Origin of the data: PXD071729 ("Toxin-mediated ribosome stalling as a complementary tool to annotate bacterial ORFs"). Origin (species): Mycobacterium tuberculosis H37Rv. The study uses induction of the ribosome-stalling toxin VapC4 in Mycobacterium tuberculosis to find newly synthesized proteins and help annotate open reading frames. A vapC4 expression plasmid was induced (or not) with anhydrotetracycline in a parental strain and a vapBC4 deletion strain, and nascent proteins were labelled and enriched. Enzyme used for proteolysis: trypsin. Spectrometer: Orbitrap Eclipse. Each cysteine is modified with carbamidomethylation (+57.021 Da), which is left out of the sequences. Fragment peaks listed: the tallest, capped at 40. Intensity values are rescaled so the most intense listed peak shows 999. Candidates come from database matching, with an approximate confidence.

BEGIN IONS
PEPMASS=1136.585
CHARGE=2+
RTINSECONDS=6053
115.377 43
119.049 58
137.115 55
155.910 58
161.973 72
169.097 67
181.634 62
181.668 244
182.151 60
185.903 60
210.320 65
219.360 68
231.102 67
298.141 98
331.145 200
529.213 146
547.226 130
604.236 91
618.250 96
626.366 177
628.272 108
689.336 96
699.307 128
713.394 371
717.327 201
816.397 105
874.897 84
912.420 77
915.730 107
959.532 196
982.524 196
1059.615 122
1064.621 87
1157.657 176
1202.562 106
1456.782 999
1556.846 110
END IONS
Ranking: {"VASECGIVPSDVVFVSPGSLPR": 0.90}
Modified residues: only the fixed ones
Calculated mass: 2271.1569 Da
Backbone bonds with an ion: 8 of 21
Protein: Medium/long-chain-fatty-acid--[acyl-carrier-protein] ligase MbtM (mbtM, P9WQ41)
Annotation: internal-CGI (331.145), b5-H2O (529.213), b5 (547.226), b6 (604.236), y6 (626.366), b7-H2O (699.307), y7 (713.394), b7 (717.327), b8 (816.397), y9 (959.532), y11 (1157.657), y14 (1456.782)